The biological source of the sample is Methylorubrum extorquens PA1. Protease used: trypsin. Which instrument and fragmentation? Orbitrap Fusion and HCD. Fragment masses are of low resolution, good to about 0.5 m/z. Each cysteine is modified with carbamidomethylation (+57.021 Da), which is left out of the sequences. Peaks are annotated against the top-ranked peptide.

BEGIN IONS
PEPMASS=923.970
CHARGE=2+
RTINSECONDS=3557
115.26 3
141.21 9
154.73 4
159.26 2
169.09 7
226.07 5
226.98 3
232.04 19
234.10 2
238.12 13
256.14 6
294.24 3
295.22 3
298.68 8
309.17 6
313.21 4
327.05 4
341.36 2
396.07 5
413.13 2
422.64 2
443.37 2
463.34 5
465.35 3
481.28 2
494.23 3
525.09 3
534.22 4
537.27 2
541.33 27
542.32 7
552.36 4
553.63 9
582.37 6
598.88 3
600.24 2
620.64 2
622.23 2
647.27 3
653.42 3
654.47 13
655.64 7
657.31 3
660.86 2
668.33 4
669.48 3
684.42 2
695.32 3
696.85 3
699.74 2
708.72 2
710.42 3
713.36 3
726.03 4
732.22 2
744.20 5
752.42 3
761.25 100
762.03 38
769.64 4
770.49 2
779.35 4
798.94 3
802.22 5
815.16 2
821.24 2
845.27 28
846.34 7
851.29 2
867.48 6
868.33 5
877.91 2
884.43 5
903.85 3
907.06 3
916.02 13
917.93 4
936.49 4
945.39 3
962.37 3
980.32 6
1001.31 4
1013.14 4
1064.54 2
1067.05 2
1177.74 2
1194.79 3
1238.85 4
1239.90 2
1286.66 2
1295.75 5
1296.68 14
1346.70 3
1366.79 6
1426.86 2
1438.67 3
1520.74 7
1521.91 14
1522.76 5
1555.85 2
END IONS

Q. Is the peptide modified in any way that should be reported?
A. No, nothing to report.

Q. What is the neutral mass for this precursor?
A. 1845.925 Da. Working: subtract the proton mass 1.00728 from the m/z, then multiply by 2.

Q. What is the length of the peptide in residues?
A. Length: 19 residues.

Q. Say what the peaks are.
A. 141.21 [b2-H2O], 232.04 [y2], 238.12 [b3-H2O], 256.14 [b3], 309.17 [b4-H2O], 313.21 [y3-H2O], 481.28 [b6], 534.22 [b7-H2O], 541.33 [y5], 542.32 [y5 13C], 552.36 [b7], 654.47 [y6], 655.64 [y6 13C], 761.25 [y15^2+], 845.27 [y17^2+], 1295.75 [y12], 1366.79 [y13], 1520.74 [y15]

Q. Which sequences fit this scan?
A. GTPAPGAGPENEDIPLVGR 0.99

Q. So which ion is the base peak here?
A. m/z 761.25 is labelled y15^2+, which refers to the last 15 residues (PGAGPENEDIPLVGR), charge 2+.

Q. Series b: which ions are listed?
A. b3, b6 and b7.